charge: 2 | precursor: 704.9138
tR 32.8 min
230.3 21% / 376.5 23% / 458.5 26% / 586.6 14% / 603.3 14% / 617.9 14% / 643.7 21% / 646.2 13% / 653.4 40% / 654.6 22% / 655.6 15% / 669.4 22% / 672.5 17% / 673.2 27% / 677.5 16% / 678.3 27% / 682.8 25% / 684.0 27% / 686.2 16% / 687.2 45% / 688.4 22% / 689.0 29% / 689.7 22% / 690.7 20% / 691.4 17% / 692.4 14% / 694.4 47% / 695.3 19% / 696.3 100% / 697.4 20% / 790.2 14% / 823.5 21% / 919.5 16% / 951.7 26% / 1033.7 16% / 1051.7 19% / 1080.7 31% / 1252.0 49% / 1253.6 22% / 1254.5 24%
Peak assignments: y1 = 376.5, y3 = 653.4, y4 = 823.5, y5 = 951.7, y6 = 1080.7, b2 = 458.5, b3 = 586.6, b5 = 919.5, b6 = 1033.7, prec-H2O++ = 696.3
Peptide: (tmt)-VEQK(ac)YNK(tmt)
Match confidence: confident
Mods: a TMT 6/10/11-plex tag on the N-terminus, acetylation on K4 and a TMT 6/10/11-plex tag on K7 | Bond coverage: 6 of 6 | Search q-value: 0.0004

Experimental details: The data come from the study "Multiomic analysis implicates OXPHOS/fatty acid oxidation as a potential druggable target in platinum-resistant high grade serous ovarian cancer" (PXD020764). Source species: Homo sapiens. Recorded for this sample: material: cells; health: high grade serous ovarian cancer; extract: acetyl-lysine peptide enrichment (acetylome); multiplexed conditions: cell line pairs (platinum-sensitive and resistant), carboplatin 8 h, 24 h or vehicle, plus bridge channel. Protease: trypsin. Measured on Orbitrap Fusion (CID). The fragment scans are low resolution (about ±0.5 m/z).